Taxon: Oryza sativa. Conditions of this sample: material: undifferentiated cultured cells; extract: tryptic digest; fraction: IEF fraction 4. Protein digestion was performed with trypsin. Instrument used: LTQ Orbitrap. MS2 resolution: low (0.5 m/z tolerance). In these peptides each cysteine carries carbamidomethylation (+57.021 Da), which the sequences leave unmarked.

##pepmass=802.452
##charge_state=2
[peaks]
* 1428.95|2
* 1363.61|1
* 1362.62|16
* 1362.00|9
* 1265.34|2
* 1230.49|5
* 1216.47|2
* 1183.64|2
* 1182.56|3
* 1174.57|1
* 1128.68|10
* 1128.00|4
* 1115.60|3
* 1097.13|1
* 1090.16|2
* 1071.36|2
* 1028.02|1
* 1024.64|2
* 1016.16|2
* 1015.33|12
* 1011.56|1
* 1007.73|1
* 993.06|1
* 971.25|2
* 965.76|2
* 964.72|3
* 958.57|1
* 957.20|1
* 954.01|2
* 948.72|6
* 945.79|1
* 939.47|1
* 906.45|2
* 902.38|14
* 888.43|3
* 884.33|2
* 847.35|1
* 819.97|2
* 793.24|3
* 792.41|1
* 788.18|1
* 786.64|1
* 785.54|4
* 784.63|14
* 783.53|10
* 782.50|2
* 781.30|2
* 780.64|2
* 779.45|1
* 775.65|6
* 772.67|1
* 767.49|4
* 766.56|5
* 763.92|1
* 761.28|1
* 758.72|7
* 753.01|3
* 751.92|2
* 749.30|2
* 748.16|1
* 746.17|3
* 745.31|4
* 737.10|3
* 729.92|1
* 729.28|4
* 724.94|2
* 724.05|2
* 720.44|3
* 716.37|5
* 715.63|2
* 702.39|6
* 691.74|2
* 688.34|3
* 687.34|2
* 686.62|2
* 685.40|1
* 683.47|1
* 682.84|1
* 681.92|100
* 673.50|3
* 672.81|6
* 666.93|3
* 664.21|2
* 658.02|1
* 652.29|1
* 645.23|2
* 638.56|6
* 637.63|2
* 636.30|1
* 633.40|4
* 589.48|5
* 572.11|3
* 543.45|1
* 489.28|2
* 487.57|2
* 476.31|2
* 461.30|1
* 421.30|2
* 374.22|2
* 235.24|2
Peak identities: 476.31 b4+, 572.11 b5-NH3+, 633.40 y10++, 681.92 y11++, 702.39 b6+, 716.37 y6+, 884.33 y7-H2O+, 888.43 b7+, 902.38 y7+, 1015.33 y8+, 1016.16 y8+ isotope, 1115.60 b9+, 1128.68 y9+, 1230.49 b10+, 1362.62 y11+, 1363.61 y11+ isotope
Likeliest peptide: LQPHLIWNLDQVK (prob. 0.99)
PTMs: none
Theoretical neutral mass: 1602.8882 Da
Intensity explained: 47%
Cleavages seen: 8 of 12
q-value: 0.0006
Observed mass: 1602.889 Da